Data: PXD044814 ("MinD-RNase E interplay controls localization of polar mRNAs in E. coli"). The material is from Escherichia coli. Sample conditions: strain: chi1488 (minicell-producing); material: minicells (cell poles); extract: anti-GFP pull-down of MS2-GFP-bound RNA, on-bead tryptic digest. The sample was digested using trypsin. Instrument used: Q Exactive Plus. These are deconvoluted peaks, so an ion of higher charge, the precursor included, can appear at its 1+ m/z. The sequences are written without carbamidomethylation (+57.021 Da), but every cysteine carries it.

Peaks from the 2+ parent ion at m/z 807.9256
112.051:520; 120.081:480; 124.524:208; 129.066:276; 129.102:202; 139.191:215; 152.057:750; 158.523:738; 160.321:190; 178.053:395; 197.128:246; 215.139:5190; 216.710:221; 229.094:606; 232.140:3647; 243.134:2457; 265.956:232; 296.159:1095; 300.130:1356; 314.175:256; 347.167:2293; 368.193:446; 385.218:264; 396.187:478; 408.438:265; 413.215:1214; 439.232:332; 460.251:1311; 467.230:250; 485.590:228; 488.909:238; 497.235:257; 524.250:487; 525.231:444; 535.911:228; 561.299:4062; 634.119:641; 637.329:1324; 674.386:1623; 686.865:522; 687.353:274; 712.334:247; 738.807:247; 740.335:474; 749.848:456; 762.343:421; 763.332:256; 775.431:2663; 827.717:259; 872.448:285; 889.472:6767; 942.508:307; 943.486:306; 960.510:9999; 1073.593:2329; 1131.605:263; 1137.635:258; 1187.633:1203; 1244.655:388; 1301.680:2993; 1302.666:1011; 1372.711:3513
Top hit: EIAGGNLANTLTIDGR
P(correct): 99%
Theoretical neutral mass: 1613.8373 Da; Precursor mass error: -0.4 ppm; Share of listed intensity explained: 82%; Backbone bonds with an ion: 13 of 15; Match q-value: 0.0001; Protein match: Methyl-accepting chemotaxis protein II (tar, P07017); Location: 229-244; Taxon: Escherichia coli; Observed mass: 1613.837 Da
Matched peaks: int. AG at 129.066, a_2 at 215.139, int. GGN at 229.094, y_2 at 232.140, b_2 at 243.134, b_3-H2O at 296.159, int. AGGN at 300.130, y_3 at 347.167, int. NLAN at 413.215, y_4 at 460.251, b_6-H2O at 524.250, b_6-NH3 at 525.231, y_5 at 561.299, b_7-H2O at 637.329, y_6 at 674.386, y_14²⁺ at 686.865, y_7 at 775.431, y_8-NH3 at 872.448, y_8 at 889.472, y_9-H2O at 942.508, y_9-NH3 at 943.486, y_9 at 960.510, y_10 at 1073.593, y_11 at 1187.633, y_12 at 1244.655, y_13 at 1301.680, y_14 at 1372.711